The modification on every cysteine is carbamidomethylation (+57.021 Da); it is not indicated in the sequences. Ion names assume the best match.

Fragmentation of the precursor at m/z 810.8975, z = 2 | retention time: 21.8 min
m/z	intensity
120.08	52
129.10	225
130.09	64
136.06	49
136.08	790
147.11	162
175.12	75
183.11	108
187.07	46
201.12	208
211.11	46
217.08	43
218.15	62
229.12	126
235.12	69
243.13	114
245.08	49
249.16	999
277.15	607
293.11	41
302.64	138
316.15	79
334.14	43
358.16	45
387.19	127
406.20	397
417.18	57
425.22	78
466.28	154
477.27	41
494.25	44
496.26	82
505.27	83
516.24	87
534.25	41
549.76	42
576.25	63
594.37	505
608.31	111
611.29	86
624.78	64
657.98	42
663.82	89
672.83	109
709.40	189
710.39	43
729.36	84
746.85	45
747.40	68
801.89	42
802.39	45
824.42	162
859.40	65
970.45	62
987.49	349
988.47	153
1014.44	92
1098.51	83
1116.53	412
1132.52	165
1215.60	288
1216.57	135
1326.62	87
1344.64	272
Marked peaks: 147.11 y1 +K; 466.28 y3 +RY; 594.37 y4 +K; 709.40 y5 +D; 824.42 y6 +D; 987.49 y7 +Y; 494.25 y7(2+); 1116.53 y8 +E; 1215.60 y9 +V; 608.31 y9(2+); 1344.64 y10 +E; 672.83 y10(2+); 729.36 y11(2+) +L; 277.15 b2 +YL; 406.20 b3 +E; 505.27 b4 +V; 129.10 y1-H2O; 130.09 y1-NH3; 1098.51 y8-H2O; 549.76 y8-H2O(2+); 1326.62 y10-H2O; 663.82 y10-H2O(2+); 249.16 a2; 477.27 a4; 801.89 p-H2O(2+); 802.39 p-NH3(2+); 201.12 EV-CO internal; 211.11 EV-H2O internal; 229.12 EV internal; 243.13 LE internal; 293.11 EY internal; 358.16 EVE internal; 136.08 imm. Y
Possible peptides:
* YLEVEYDDKRYK, probability 99%
PTMs: none; Error: -1.7 ppm; Backbone bonds with an ion: 10 of 11; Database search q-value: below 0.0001; Source protein: glutathione transferase (EMGST1, Q27653); Residues: 23-34; Protein's organism: Echinococcus multilocularis; Observed mass: 1619.780 Da; Residues whose order the peaks leave open: R10-Y11

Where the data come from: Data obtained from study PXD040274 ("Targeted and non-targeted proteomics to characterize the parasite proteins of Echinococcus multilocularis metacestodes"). organism=Echinococcus multilocularis. Sample details: material: metacestode vesicle tissue; method: nanoLC C18, Q Exactive, data-dependent label-free. Protein cleavage by trypsin. Precursor fragmentation: HCD.